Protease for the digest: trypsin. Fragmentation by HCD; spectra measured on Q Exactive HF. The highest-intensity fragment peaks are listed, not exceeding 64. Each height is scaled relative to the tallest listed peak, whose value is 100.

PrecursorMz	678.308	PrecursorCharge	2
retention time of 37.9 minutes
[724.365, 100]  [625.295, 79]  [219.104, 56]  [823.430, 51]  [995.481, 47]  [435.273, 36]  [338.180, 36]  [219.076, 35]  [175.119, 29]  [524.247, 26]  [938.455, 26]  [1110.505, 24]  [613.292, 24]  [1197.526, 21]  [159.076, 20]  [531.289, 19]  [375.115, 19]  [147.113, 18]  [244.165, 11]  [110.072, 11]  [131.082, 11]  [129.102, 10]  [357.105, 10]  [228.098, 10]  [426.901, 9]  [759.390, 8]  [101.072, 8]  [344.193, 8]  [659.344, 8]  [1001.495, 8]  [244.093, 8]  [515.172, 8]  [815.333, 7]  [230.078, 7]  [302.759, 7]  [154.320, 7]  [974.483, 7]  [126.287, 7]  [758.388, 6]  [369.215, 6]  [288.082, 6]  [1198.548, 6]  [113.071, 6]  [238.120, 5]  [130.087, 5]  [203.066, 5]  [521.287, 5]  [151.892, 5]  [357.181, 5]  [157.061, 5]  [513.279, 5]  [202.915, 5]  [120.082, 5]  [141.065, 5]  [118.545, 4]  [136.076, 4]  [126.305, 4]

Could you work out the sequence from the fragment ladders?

The neutral mass is 1354.601 Da for the 2+ precursor at m/z 678.308.

y series, read from the C-terminus, starting from water plus a proton (19.018):
y1 175.119: +156.101 = R
y2 338.180: +163.061 = Y
y 524.247: +186.067 = a gap that fits W, or A + D, or E + G (order open)
y 625.295: +101.048 = T
y 724.365: +99.070 = V
y 823.430: +99.065 = V
y 938.455: +115.025 = D
y 995.481: +57.026 = G
y 1110.505: +115.024 = D
From the last y ion to the intact peptide (MH+): 245.10 = a stretch that the mass alone does not identify

That gives [245.10]DGDVVT[186.067]YR; these steps do not settle the rest.

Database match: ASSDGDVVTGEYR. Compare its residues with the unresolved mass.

- ASS: calculated 245.101, observed 245.10
- GE: calculated 186.064, observed 186.067
Calculated mass 1354.600 Da; observed 1354.601 Da.

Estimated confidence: secure
Peak assignments:
ion	m/z
a2	131.082
imm. Y	136.076
b2-H2O	141.065
b2	159.076
y1	175.119
internal SD	203.066
b3-H2O	228.098
internal DGD	288.082
y2	338.180
internal SDGD	375.115
b6-H2O	515.172
y4	524.247
y5	625.295
y6	724.365
y7	823.430
y8	938.455
y9	995.481
y10	1110.505